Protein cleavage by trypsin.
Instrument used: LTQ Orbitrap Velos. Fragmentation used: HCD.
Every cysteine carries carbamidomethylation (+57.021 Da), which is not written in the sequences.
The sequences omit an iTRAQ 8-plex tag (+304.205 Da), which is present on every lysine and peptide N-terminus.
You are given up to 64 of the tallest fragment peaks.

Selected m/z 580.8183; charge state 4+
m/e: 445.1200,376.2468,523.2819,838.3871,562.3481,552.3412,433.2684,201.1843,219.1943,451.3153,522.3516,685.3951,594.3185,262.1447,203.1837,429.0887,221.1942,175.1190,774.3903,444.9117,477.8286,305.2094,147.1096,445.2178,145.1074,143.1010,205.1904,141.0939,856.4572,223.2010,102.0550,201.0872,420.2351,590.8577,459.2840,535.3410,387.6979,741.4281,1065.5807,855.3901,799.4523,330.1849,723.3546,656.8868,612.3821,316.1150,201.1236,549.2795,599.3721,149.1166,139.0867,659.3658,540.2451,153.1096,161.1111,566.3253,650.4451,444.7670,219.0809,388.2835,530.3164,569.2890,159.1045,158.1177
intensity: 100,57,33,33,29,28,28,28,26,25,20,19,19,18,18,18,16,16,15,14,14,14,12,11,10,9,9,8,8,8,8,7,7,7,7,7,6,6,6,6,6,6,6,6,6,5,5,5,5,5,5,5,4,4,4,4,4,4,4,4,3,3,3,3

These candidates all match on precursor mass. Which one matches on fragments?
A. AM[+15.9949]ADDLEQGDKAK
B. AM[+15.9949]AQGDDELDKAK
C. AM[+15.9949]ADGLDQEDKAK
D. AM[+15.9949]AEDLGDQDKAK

AM[+15.9949]AEDLGDQDKAK, listed as D. b and y ion matches: 7 for A, 7 for B, 7 for C and 13 for D.

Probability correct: 99%
Labelled peaks:
imm. E: 102.0550
whole tag: 305.2094
int AED: 316.1150
b1: 376.2468
y1: 451.3153
b2-CH4SO: 459.2840
y3(2+): 477.8286
y2: 522.3516
b2: 523.2819
b3-CH4SO: 530.3164
y4(2+): 535.3410
a3: 566.3253
y5-NH3(2+): 590.8577
b3: 594.3185
y5(2+): 599.3721
y6(2+): 656.8868
b4-CH4SO: 659.3658
y7(2+): 685.3951
b4: 723.3546
b5-CH4SO: 774.3903
y9(2+): 799.4523
b5: 838.3871